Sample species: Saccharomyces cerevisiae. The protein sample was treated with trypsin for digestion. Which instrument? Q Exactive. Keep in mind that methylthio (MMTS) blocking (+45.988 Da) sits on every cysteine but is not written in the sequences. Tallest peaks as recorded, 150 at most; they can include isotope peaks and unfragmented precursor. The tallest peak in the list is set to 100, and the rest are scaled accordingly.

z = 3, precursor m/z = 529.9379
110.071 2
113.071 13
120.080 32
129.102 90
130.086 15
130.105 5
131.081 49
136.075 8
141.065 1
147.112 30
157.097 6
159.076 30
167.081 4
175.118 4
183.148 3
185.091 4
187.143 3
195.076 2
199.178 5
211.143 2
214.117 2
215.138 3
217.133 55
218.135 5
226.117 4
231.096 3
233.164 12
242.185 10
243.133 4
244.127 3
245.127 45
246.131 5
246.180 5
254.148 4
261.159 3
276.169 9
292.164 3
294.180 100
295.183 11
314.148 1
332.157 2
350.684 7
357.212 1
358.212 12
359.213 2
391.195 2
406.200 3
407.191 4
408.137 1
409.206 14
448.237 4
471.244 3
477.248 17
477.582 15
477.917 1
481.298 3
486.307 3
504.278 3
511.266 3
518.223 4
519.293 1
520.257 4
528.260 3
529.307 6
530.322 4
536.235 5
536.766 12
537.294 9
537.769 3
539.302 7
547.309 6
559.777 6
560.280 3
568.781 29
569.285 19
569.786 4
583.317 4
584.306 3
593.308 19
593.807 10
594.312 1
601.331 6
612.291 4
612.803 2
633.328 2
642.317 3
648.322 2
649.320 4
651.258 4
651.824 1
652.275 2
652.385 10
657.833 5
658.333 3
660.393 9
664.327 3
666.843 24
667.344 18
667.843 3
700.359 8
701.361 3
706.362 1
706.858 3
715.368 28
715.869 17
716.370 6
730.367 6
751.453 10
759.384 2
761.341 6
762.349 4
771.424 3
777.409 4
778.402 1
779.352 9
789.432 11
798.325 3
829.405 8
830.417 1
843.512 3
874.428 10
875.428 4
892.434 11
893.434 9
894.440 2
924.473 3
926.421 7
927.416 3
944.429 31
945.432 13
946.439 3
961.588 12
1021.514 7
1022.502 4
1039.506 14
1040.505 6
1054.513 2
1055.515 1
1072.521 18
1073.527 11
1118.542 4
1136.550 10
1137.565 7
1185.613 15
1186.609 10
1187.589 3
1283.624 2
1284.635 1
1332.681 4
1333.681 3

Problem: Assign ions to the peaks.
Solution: y1 147.112, y2 294.180, y3 409.206, y5 700.359, y5²⁺ 350.684, y6 829.405, y7 944.429, y8 1072.521, y8²⁺ 536.766, y9 1185.613, y9²⁺ 593.308, y10 1332.681, y10²⁺ 666.843, y11²⁺ 715.368, y11³⁺ 477.248, b2 159.076, y1-H2O 129.102, y1-NH3 130.086, y2-H2O 276.169, y3-H2O 391.195, y4-H2O 519.293, y6-H2O²⁺ 406.200, y7-H2O 926.421, y8-H2O 1054.513, y9-H2O²⁺ 584.306, y10-H2O²⁺ 657.833, y11-H2O²⁺ 706.362, y11-NH3²⁺ 706.858, b2-H2O 141.065, a2 131.081, int. SP-CO 157.097, int. SP-H2O 167.081, int. SP 185.091, int. PF-CO 217.133, int. FL-CO 233.164, int. LK 242.185, int. KD 244.127, int. PF 245.127, int. FL 261.159, int. YK 292.164, int. SPF-H2O 314.148, int. SPF 332.157, int. LKD 357.212, int. PFL 358.212, int. YKD 407.191, int. DEY 408.137, int. PFLK 486.307, int. FLKD 504.278, int. KDEY 536.235, int. PFLKD 601.331, imm(F) 120.080, imm(Y) 136.075, y1-H2O M+1 130.105, int. PF-CO M+1 218.135, int. PF M+1 246.131, y2 M+1 295.183, int. PFL M+1 359.213, y11³⁺ M+1 477.582, y11³⁺ M+2 477.917, y9²⁺ M+1 593.807, y9²⁺ M+2 594.312, y10-H2O²⁺ M+1 658.333, y10²⁺ M+1 667.344, y10²⁺ M+2 667.843, y5 M+1 701.361, y11²⁺ M+1 715.869, y11²⁺ M+2 716.370, y7 M+1 945.432, y7 M+2 946.439, y8-H2O M+1 1055.515, y8 M+1 1073.527, y9 M+1 1186.609, y10 M+1 1333.681

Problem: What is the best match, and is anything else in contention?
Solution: ASPFLKDEYKDFK (confident)